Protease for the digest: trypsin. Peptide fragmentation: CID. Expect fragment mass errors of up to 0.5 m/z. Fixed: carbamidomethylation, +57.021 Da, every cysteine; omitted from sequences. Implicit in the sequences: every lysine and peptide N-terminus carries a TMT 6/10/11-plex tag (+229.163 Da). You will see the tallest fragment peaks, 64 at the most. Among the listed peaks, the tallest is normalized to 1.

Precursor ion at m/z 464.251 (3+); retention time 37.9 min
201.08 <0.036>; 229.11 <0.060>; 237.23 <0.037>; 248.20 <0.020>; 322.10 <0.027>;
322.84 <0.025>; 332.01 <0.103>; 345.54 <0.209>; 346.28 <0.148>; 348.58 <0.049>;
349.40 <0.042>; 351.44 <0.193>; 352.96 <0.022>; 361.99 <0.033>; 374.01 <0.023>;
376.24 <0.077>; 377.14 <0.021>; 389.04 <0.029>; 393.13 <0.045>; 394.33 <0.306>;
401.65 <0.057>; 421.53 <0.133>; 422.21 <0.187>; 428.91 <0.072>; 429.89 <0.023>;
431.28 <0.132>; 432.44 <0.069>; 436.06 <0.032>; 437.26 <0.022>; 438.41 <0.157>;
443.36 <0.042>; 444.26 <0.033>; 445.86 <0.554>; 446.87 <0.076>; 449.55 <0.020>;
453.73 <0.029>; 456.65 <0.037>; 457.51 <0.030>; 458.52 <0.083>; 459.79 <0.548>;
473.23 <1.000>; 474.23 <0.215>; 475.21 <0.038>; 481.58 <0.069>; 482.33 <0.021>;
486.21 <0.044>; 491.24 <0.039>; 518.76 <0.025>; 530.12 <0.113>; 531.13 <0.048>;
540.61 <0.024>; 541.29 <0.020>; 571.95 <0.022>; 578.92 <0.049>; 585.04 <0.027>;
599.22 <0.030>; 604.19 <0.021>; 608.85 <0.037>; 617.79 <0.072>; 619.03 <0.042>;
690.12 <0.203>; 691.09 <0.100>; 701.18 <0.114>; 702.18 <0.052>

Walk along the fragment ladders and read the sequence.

A neutral mass of 1389.731 Da follows from the precursor at m/z 464.251 with charge 3+.

y ladder (C-terminus first), start = water + proton (19.018):
y1 376.24: +357.22 = K(+229.16)
y2 473.23: +96.99 = P
y3 604.19: +130.96 = M
y4 701.18: +96.99 = P
Subtract the last y ion from the whole peptide (MH+): 689.56 = an unassigned stretch

b ions in order from the N-terminus, measured from a proton (1.007):
b1 393.13: +392.12 = Y with the terminal +229.16
b2 530.12: +136.99 = H
b3 690.12: +160.00 = C(+57.02)

The matching peptide is YHCPMPK; 1389.730 Da is its calculated mass.

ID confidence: 0.98
Peak annotations:
b3^2: 345.54
y4^2: 351.44
y1: 376.24
y1 13C: 377.14
b1: 393.13
b4^2: 394.33
y5^2: 431.28
p-H2O^3: 458.52
b5^2: 459.79
y2: 473.23
y2 13C: 474.23
b2: 530.12
b2 13C: 531.13
y3: 604.19
b3: 690.12
b3 13C: 691.09
y4: 701.18
y4 13C: 702.18